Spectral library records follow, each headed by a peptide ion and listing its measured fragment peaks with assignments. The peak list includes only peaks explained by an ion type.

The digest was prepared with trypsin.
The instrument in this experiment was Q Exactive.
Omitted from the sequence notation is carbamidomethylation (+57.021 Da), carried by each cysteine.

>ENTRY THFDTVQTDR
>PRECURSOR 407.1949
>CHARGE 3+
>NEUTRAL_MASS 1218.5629
|m/z|Relative %|assignment|
|:---|:---|:---|
|110.072|31|immonium H|
|112.087|5|immonium R-17|
|120.081|39|immonium F|
|158.093|10|y1-17|
|175.119|79|y1|
|211.119|7|a2|
|221.104|7|b2-18|
|239.114|100|b2|
|251.125|10|y4-18^2+|
|273.120|8|y2-17|
|290.146|18|y2|
|386.183|23|b3|
|391.194|35|y3|
|483.194|6|b4-18|
|501.214|23|b4|
|502.223|40|y4-17|
|519.253|47|y4|
|584.250|8|b5-18|
$$$$
ID confidence: secure